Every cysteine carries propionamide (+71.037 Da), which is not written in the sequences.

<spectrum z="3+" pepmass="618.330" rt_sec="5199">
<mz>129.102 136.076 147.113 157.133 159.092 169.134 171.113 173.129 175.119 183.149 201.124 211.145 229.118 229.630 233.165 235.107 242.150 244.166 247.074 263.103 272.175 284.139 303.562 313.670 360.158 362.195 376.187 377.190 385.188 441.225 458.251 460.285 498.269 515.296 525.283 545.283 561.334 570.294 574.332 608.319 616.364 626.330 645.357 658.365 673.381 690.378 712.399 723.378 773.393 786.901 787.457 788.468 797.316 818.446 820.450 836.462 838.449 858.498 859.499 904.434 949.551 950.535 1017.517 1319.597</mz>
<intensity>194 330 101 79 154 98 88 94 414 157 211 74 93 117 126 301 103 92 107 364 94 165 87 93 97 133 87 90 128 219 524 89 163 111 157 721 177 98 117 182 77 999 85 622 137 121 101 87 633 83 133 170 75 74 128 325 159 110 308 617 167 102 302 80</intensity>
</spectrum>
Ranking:
* TPWLQPLLMDLSPWR, probability 0.99
Mods: none; Molecular formula: C88H133N21O21S; Matched intensity: 62%; Bonds covered: 11 of 14; Precursor neutral mass: 1851.968 Da
Annotated peaks: 175.119 is y1 | 458.251 is y3 | 229.630 is y3^2 | 545.283 is y4 | 658.365 is y5 | 773.393 is y6 | 904.434 is y7 | 1017.517 is y8 | 385.188 is b3 | 498.269 is b4 | 626.330 is b5 | 723.378 is b6 | 836.462 is b7 | 949.551 is b8 | 441.225 is y3-NH3 | 608.319 is b5-H2O | 171.113 is a2 | 173.129 is internal LS-CO | 183.149 is internal PL-CO | 201.124 is internal LS | 211.145 is internal PL | 229.118 is internal DL | 242.150 is internal LQ | 247.074 is internal MD | 284.139 is internal PW | 360.158 is internal LMD | 525.283 is internal PWLQ | 570.294 is internal PLLMD | 159.092 is imm(W)

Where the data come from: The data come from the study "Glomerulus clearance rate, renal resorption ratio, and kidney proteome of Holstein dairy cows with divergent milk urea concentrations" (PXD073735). Organism of origin: Bos taurus. Experimental condition: strain: German Holstein; material: kidney cortex and medulla; medium: total mixed ration, 15% crude protein. Protease used: trypsin. Instrument used: Q Exactive HF.